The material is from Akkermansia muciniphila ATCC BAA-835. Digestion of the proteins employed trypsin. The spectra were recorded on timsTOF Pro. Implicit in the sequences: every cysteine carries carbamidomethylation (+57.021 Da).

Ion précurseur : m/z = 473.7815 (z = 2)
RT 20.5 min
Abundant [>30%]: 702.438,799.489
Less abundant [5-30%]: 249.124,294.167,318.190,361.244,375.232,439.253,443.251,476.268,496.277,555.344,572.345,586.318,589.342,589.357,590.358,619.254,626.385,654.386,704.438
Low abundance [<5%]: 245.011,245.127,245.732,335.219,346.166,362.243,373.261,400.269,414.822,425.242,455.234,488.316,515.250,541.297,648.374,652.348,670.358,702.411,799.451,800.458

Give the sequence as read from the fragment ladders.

Since the precursor at m/z 473.7815 has charge 2+, its neutral mass is 945.548 Da.

From a start of water plus a proton (19.018), the y ions read from the C-terminal end:
y(n) 476.268: +457.250 = unidentified residues
y(n) 589.357: +113.089 = L/I
y(n) 702.438: +113.081 = L/I
y(n) 799.489: +97.051 = P
From the end of the y ladder to the whole peptide (MH+): 147.07 = F

Series: b; read from: N-terminus; start: a proton (1.007):
b2 245.127: +244.120 = a gap that could be F + P, or L/I + M
b(n) 800.458: +555.331 = unidentified residues
Spacing between the final b ion and MH+ minus water: 128.09 = K

The complement of y 476.268 lies 329.16 from b 800.458: unidentified residues

These steps get as far as FPLL[gap 329.16]K, leaving the gaps open. I and L are not distinguished.

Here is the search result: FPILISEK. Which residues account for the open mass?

Gap 329.16 -> ISE (329.159)
Whole peptide: calculated 945.554 Da, measured 945.548.

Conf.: confident
Interpreted peaks: 476.268 is y4 | 589.357 is y5 | 702.438 is y6 | 799.489 is y7 | 245.127 is b2 | 800.458 is b7 | 346.166 is y3-17 | 443.251 is int. LISE